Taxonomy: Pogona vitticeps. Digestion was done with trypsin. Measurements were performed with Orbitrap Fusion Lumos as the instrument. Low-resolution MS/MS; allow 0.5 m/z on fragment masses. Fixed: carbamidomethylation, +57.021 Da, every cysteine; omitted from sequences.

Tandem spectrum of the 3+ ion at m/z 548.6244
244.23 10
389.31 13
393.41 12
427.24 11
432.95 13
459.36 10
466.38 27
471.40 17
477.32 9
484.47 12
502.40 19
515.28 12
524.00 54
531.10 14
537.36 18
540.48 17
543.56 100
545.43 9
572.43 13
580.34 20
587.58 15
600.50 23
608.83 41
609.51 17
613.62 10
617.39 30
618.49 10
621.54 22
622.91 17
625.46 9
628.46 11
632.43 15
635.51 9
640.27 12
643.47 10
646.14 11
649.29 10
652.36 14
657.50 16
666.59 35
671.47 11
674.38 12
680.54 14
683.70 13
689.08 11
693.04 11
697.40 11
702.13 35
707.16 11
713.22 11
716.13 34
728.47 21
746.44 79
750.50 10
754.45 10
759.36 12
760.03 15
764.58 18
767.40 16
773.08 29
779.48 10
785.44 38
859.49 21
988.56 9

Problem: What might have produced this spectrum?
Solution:
1. VNKSINEIEDLNQK - 99%

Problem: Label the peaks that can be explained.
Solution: 746.44 -> y6, 785.44 -> b7, 716.13 -> y12²⁺, 617.39 -> y5, 773.08 -> y13²⁺, 859.49 -> y7, 502.40 -> y4, 389.31 -> y3, 393.41 -> b7²⁺, 628.46 -> b11²⁺ or a6, 618.49 -> y5 isotope, 988.56 -> y8